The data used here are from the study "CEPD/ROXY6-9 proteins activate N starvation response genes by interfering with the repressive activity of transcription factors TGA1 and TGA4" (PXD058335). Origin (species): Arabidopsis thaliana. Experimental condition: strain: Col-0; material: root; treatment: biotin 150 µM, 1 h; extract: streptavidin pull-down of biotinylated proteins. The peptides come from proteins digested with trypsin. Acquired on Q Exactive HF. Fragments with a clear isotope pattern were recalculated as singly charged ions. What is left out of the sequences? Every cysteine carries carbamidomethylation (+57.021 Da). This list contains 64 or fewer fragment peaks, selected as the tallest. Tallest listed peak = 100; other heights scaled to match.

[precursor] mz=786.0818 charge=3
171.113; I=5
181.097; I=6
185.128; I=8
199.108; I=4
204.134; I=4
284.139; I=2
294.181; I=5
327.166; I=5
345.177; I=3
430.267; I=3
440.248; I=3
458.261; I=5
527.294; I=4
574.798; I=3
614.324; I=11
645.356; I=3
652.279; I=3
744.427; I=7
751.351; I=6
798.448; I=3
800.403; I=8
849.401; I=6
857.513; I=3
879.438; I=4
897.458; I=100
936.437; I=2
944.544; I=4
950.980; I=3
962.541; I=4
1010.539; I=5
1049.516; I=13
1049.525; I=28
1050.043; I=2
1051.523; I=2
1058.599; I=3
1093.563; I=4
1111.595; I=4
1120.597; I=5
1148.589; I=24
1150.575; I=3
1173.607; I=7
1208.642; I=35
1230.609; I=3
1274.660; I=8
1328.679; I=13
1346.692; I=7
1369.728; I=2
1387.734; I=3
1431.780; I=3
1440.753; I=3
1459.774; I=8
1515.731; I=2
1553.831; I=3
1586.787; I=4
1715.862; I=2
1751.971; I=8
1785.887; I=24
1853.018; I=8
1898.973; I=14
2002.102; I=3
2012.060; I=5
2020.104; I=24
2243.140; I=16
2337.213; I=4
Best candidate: IGSSLIAQAADVPTLPWSGSHVK, carrying a sodium ion in place of a proton (+21.982 Da) at an undetermined site
Estimated probability: 90%
Ion assignments:
b2: 171.113
int(PT-H2O): 181.097
int(IA): 185.128
int(PT): 199.108
int(PW): 284.139
b4-H2O: 327.166
b4: 345.177
a5: 430.267
b5-H2O: 440.248
b5: 458.261
y5: 527.294
y6: 614.324
y12-H2O 2+: 645.356
int(PWSGSH): 652.279
y7: 800.403
y8: 897.458
y9: 1010.539
b11: 1049.525
y20 2+: 1050.043
y21 2+: 1093.563
y10: 1111.595
a12: 1120.597
b12: 1148.589
y11: 1208.642
b14-H2O: 1328.679
b14: 1346.692
a15: 1431.780
b15: 1459.774
y15: 1586.787
y17: 1785.887
y18: 1898.973
y19: 2012.060
y22: 2243.140